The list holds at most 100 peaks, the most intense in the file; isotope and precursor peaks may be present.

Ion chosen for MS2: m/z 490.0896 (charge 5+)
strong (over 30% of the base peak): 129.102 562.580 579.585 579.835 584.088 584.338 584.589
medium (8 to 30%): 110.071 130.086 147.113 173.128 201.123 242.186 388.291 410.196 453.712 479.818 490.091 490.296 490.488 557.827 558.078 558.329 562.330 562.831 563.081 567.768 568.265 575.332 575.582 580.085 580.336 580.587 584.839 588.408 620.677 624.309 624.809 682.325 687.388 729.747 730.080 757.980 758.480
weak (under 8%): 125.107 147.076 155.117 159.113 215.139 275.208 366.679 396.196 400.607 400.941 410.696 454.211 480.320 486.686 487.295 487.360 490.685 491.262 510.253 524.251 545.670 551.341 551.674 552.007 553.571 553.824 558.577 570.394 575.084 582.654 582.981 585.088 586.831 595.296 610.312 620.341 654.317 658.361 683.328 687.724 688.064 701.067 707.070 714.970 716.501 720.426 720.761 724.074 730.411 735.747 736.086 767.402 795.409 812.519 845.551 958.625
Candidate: LSSVDRHHSVEIKIEKTVIKK
Certainty: 0.99
Alternative assignments: none
Modified residues: none
Formula: C108H188N32O32
Calculated mass: 2445.4067 Da
Intensity explained: 29%
Protein: Scaffold attachment factor B2 (SAFB2, Q14151)
Location: 505-525
Residues whose order the peaks leave open: L1-S2, V4-H7, V10-E11, I12-K13
Fragment ions:
110.07: Imm-H
129.10: y1-H2O+
130.09: y1-NH3+
147.11: y1+
173.13: a2+
201.12: b2+
275.21: y2+
388.29: y3+
400.61: y10+++
400.94: y10+++ isotope
479.82: y8++
480.32: y8++ isotope
486.69: prec-NH3^5
487.36: y4+
490.09: prec^5
490.30: prec^5 isotope
510.25: b9++
551.34: y14+++
551.67: y14+++ isotope
552.01: y14+++ 2nd isotope
570.39: y5-H2O+
588.41: y5+
620.34: b16+++
624.31: b11++
624.81: b11++ isotope
716.50: y6+
720.43: y18+++
720.76: y18+++ isotope
757.98: y13++
758.48: y13++ isotope
795.41: b7+
845.55: y7+
958.63: y8+

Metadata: Sample source (organism): Homo sapiens. Digestion enzyme: trypsin. Spectra were acquired by HCD fragmentation.